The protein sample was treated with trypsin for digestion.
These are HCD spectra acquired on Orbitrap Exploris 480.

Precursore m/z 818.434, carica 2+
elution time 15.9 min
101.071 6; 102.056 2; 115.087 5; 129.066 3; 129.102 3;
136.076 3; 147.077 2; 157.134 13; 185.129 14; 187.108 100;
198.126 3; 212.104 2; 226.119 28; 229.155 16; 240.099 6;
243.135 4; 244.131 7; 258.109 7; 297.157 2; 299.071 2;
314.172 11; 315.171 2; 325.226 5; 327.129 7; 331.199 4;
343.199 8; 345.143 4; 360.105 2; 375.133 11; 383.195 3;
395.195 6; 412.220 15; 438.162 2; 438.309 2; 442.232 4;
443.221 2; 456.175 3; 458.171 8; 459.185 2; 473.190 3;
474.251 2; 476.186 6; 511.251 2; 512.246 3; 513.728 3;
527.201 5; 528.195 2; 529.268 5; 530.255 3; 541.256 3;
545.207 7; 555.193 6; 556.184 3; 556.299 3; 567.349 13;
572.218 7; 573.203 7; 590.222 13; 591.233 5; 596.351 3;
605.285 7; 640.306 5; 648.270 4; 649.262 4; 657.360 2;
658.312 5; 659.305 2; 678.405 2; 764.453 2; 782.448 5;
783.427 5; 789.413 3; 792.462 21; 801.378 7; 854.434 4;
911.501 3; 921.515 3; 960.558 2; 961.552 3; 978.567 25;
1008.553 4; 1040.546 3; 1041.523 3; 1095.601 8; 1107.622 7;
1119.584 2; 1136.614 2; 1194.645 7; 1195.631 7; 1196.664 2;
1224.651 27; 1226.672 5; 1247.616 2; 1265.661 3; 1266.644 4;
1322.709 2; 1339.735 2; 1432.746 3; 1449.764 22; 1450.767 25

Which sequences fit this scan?
AIEQSEPVKIEPQPA (very strong, 99%)

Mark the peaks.
187.108 y2, 315.171 y3, 412.220 y4, 541.256 y5, 782.448 y7, 978.567 y9, 1107.622 y10, 1194.645 y11, 1322.709 y12, 185.129 b2, 314.172 b3, 442.232 b4, 529.268 b5, 658.312 b6, 854.434 b8, 1095.601 b10, 1224.651 b11, 1449.764 b13, 297.157 y3-H2O, 395.195 y4-NH3, 960.558 y9-H2O, 961.552 y9-NH3, 511.251 b5-H2O, 512.246 b5-NH3, 640.306 b6-H2O, 1432.746 b13-NH3, 157.134 a2, 1196.664 a11, 198.126 int PQ-CO, 226.119 int PQ, 240.099 int EQ-H2O, 243.135 int IE, 258.109 int EQ, 325.226 int PVK, 327.129 int EQS-H2O, 345.143 int EQS, 438.309 int PVKI, 567.349 int PVKIE, 101.071 imm. Q, 102.056 imm. E, 1450.767 b13 13C

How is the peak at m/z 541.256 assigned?
Ion: y5. m/z: 541.256. Corresponds to the last 5 residues (EPQPA), charge 1+.